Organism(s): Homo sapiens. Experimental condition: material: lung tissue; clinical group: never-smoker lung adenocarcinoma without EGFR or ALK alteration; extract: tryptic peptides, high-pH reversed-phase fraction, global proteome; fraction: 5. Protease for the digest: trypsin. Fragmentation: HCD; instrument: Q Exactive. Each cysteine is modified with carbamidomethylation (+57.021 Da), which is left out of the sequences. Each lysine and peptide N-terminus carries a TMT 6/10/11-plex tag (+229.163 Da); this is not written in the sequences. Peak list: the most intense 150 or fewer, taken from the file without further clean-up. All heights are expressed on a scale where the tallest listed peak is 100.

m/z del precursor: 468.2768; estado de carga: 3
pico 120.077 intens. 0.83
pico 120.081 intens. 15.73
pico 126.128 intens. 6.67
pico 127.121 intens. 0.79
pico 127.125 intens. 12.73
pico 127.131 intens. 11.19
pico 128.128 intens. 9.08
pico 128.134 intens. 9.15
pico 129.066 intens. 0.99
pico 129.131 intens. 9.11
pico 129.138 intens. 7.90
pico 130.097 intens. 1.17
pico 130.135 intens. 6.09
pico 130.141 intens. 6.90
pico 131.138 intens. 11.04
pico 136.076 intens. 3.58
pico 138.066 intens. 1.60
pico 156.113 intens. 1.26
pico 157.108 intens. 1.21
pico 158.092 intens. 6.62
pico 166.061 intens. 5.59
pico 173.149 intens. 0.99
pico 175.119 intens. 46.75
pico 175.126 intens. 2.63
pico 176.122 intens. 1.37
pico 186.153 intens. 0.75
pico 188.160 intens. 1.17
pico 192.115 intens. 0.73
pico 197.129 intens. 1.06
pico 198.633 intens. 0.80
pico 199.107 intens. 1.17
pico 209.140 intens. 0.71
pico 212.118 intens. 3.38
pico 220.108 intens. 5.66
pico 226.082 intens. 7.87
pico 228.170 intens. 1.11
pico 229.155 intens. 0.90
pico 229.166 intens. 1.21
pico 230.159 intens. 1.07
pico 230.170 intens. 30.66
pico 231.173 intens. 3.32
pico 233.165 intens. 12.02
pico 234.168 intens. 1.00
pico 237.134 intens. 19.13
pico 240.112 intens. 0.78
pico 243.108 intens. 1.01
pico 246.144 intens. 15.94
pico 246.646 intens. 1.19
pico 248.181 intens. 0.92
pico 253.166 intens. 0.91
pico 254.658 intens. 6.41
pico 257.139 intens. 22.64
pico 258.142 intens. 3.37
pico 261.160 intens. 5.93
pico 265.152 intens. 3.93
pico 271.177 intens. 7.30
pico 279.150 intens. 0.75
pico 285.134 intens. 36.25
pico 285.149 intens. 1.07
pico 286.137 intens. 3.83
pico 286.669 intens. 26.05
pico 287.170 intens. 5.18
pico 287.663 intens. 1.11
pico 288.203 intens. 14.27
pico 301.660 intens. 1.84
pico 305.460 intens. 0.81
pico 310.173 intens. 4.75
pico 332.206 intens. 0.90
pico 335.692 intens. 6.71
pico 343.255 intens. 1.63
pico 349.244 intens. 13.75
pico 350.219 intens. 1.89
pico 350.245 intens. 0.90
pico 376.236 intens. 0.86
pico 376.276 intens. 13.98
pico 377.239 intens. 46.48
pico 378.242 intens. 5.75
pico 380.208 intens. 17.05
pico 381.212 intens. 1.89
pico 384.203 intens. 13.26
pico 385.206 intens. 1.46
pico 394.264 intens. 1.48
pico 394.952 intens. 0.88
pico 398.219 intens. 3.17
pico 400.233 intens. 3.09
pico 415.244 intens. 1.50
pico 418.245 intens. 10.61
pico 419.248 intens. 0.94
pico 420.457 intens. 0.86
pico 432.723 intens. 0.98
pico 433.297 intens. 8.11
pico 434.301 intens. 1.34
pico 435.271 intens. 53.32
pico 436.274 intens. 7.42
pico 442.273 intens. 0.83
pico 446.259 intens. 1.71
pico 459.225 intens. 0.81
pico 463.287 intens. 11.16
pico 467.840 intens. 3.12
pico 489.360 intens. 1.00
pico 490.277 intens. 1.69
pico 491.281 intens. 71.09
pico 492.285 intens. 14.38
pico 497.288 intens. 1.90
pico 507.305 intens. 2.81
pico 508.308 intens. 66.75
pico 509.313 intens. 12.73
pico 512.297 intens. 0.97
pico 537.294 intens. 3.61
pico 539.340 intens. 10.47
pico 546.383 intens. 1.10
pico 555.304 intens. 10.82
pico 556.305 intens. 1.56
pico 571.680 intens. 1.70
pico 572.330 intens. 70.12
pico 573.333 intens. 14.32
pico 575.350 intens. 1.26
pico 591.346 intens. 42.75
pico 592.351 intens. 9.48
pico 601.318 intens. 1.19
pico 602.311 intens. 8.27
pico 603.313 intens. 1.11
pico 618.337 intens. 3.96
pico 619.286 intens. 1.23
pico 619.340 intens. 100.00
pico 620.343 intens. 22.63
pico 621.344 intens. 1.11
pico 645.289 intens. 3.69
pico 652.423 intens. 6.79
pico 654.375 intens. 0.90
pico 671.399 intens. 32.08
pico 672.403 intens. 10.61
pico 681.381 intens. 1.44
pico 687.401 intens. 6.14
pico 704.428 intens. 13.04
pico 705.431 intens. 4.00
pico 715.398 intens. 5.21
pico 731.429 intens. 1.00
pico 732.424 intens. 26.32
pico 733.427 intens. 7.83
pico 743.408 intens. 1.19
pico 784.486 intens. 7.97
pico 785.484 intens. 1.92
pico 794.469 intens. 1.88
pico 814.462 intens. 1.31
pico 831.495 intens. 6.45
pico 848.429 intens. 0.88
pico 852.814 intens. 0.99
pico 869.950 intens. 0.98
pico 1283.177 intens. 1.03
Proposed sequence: FNQLVHFLR [0.99]
Modifications: only the fixed ones
Chemical formula: C64[13C]4H104N17[15N]O14
Source protein: ATP-dependent RNA helicase DDX55 (DDX55, Q8NHQ9)
Species: Homo sapiens
Measured neutral mass: 1401.809 Da
Residues the ladder does not order: none
Fragment matches: y1 +R 175.119 | y2 +L 288.203 | y3 +F 435.271 | y4 +H 572.330 | y4++ 286.669 | y5 +V 671.399 | y6 +L 784.486 | b1 +F 377.239 | b2 +N 491.281 | b3 +Q 619.340 | b4 +L 732.424 | b5 +V 831.495 | y1-H2O 157.108 | y1-NH3 158.092 | y2-NH3 271.177 | y3-NH3 418.245 | y4-NH3 555.304 | y5-NH3 654.375 | b3-NH3 602.311 | b4-NH3 715.398 | b5-NH3 814.462 | a1 349.244 | a2 463.287 | a3 591.346 | a4 704.428 | int. VH-CO 209.140 | int. FL-CO 233.165 | int. VH 237.134 | int. NQ 243.108 | int. HF-CO 257.139 | int. FL 261.160 | int. HF 285.134 | int. LVH 350.219 | int. VHF 384.203 | int. HFL 398.219 | int. LVHF 497.288 | F immonium 120.081 | whole tag 230.170 | reporter ion 126.128 | reporter ion 127.121 | reporter ion 127.125 | reporter ion 127.131 | reporter ion 128.128 | reporter ion 128.134 | reporter ion 129.131 | reporter ion 129.138 | reporter ion 130.135 | reporter ion 130.141 | reporter ion 131.138 | y1 isotope 176.122 | whole tag isotope 231.173 | int. FL-CO isotope 234.168 | int. HF-CO isotope 258.142 | int. HF isotope 286.137 | y4++ isotope 287.170 | a1 isotope 350.245 | b1 isotope 378.242 | int. VHF isotope 385.206 | y3-NH3 isotope 419.248 | y3 isotope 436.274 | b2 isotope 492.285 | y4-NH3 isotope 556.305 | y4 isotope 573.333 | a3 isotope 592.351 | b3-NH3 isotope 603.313 | b3 isotope 620.343 | b3 2nd isotope 621.344 | y5 isotope 672.403 | a4 isotope 705.431 | b4 isotope 733.427 | y6 isotope 785.484